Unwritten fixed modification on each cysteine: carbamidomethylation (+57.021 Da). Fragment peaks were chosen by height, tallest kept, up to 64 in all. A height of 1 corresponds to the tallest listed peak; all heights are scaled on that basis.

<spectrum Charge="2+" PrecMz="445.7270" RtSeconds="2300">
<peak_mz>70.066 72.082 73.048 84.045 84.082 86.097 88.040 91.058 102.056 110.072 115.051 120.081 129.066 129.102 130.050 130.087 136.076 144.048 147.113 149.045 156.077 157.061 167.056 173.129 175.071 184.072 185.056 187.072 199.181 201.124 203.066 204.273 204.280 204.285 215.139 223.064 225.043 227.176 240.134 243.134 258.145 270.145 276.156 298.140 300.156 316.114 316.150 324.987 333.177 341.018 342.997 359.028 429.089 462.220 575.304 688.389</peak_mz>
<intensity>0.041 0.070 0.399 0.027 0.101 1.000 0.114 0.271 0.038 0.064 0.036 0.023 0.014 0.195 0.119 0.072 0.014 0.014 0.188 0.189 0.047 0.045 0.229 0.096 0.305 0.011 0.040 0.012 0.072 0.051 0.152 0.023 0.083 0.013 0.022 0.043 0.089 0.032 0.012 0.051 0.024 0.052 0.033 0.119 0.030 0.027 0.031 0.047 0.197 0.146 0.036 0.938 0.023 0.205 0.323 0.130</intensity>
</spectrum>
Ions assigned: y1 at 147.113, y2 at 276.156, y3 at 333.177, y4 at 462.220, y5 at 575.304, y6 at 688.389, b2 at 203.066, b3 at 316.150, y1-H2O at 129.102, y1-NH3 at 130.087, y2-H2O at 258.145, b2-H2O at 185.056, b3-H2O at 298.140, a1 at 88.040, a2 at 175.071, internal SL-CO at 173.129, internal EG at 187.072, internal LL-CO at 199.181, internal SL at 201.124, internal LE-CO at 215.139, internal LL at 227.176, internal LE at 243.134, internal LEG at 300.156, internal EGE at 316.114, immonium E-H2O at 84.045, immonium K-NH3 at 84.082, immonium L/I at 86.097, immonium E at 102.056
What it could be:
  DSLLEGEK: 99%
Precursor error: +0.2 ppm | Bond coverage: 6 of 7 | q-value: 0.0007 | Observed mass: 889.439 Da | Order taken from the database: D1-S2

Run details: The proteins had been digested by trypsin. Analysis was carried out on Q Exactive.